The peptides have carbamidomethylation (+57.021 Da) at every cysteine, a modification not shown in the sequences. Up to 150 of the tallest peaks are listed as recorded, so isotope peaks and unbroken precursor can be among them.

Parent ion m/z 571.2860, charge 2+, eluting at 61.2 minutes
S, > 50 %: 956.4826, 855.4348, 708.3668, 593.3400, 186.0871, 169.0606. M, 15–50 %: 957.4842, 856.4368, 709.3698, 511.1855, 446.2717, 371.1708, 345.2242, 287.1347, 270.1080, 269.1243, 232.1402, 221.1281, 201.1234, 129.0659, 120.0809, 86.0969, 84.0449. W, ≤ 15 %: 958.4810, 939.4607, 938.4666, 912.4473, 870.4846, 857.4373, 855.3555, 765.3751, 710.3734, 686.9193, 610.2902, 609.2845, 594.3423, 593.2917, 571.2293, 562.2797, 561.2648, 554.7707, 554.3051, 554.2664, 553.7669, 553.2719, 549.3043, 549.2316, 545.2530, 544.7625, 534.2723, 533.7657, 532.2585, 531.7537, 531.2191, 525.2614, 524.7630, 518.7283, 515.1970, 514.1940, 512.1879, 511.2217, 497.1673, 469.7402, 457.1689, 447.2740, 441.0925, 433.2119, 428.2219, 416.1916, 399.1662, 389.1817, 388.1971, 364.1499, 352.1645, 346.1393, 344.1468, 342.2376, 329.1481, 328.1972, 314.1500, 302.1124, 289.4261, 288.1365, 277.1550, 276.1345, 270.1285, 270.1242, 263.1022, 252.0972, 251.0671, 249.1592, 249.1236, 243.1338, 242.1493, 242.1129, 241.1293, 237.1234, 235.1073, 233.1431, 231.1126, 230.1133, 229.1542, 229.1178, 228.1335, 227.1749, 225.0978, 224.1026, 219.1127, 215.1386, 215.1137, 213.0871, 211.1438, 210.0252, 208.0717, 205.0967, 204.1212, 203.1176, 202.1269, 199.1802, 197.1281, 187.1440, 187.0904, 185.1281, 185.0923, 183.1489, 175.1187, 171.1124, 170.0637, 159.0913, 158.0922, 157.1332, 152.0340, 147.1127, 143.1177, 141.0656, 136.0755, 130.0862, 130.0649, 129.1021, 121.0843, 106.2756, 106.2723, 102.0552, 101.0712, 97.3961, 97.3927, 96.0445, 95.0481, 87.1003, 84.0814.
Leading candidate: GQTFDFTLGR 0.99
Modifications: none | Formula: C51H76N14O16 | Monoisotopic mass: 1140.5564 Da | Explained intensity: 71% | Backbone bonds with an ion: 8 of 9 | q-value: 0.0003 | Source protein: peptidylprolyl isomerase (PLOB_00037798, A0ABN8PA33)
Interpreted peaks: y1 at 175.1187, y2 at 232.1402, y3 at 345.2242, y4 at 446.2717, y5 at 593.3400, y6 at 708.3668, y7 at 855.4348, y7^2 at 428.2219, y8 at 956.4826, b2 at 186.0871, b3 at 287.1347, b5 at 549.2316, y2-17 at 215.1137, y3-17 at 328.1972, y8-18 at 938.4666, y8-18^2 at 469.7402, y9-18^2 at 533.7657, b2-17 at 169.0606, b3-18 at 269.1243, b3-17 at 270.1080, b4-18 at 416.1916, b5-18 at 531.2191, a2 at 158.0922, precursor-18^2 at 562.2797, internal-LG-28 at 143.1177, internal-LG at 171.1124, internal-TL-28 at 187.1440, internal-TL-18 at 197.1281, internal-TL at 215.1386, internal-TF-28 at 221.1281, internal-QT at 230.1133, internal-TF-18 at 231.1126, internal-FD-28 at 235.1073, internal-TF at 249.1236, internal-FD at 263.1022, internal-TFD-18 at 346.1393, internal-TFD at 364.1499, internal-TFDF at 511.2217, imm(Q-17) at 84.0449, imm(L/I) at 86.0969, imm(Q) at 101.0712, imm(F) at 120.0809, imm(L/I) M+1 at 87.1003, imm(F) M+1 at 121.0843, b2-17 M+1 at 170.0637, b2 M+1 at 187.0904, y2 M+1 at 233.1431, b3-18 M+1 at 270.1285, b3 M+1 at 288.1365, y4 M+1 at 447.2740, y9-18^2 M+1 at 534.2723, y5 M+1 at 594.3423, y6 M+1 at 709.3698, y6 M+2 at 710.3734, y7 M+1 at 856.4368, y7 M+2 at 857.4373, y8 M+1 at 957.4842, y8 M+2 at 958.4810

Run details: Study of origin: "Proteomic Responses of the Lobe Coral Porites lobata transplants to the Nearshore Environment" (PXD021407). Taxon: Porites lobata. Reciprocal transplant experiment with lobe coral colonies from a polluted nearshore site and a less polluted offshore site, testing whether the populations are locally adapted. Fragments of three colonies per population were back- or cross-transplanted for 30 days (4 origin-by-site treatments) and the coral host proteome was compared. Sample conditions: material: coral fragment; extract: host S9 post-mitochondrial protein fraction, tryptic digest. The digesting enzyme was trypsin. Acquired on Q Exactive with HCD.